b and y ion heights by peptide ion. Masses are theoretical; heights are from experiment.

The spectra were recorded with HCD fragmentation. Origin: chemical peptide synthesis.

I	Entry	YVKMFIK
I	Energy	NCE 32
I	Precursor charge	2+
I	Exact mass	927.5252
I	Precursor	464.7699
idx	Product m/z	Abundance	Ion
1	147.113	390	y1
2	260.197	130	y2
3	263.139	130	b2
4	333.704	60	y5++
5	383.238	100	y6++
6	391.234	30	b3
7	407.265	210	y3
8	522.274	90	b4
9	538.306	390	y4
10	666.401	999	y5
11	669.343	140	b5
12	765.469	310	y6
13	782.427	40	b6

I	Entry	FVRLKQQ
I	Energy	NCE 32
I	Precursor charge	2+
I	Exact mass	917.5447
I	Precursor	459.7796
idx	Product m/z	Abundance	Ion
1	147.076	839	y1
2	275.135	80	y2
3	386.745	410	b6++
4	403.245	310	b3
5	516.329	180	b4
6	644.424	999	b5
7	672.415	190	y5
8	771.484	110	y6
9	772.483	649	b6

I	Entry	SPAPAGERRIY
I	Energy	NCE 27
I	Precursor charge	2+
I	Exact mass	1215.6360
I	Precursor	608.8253
idx	Product m/z	Abundance	Ion
1	182.081	370	y1
2	185.092	240	b2
3	256.129	400	b3
4	451.266	150	y3
5	461.746	519	b9++
6	481.264	430	y8++
7	516.783	450	y9++
8	518.288	480	b10++
9	607.367	999	y4
10	610.283	769	b7
11	961.521	160	y8

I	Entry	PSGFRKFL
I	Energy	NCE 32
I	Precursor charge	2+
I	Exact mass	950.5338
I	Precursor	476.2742
idx	Product m/z	Abundance	Ion
1	132.102	90	y1
2	185.092	100	b2
3	279.170	30	y2
4	337.193	20	b6++
5	384.232	30	y6++
6	410.727	80	b7++
7	427.748	80	y7++
8	563.366	20	y4
9	673.378	60	b6
10	710.435	30	y5
11	767.456	350	y6
12	820.446	30	b7
13	854.488	999	y7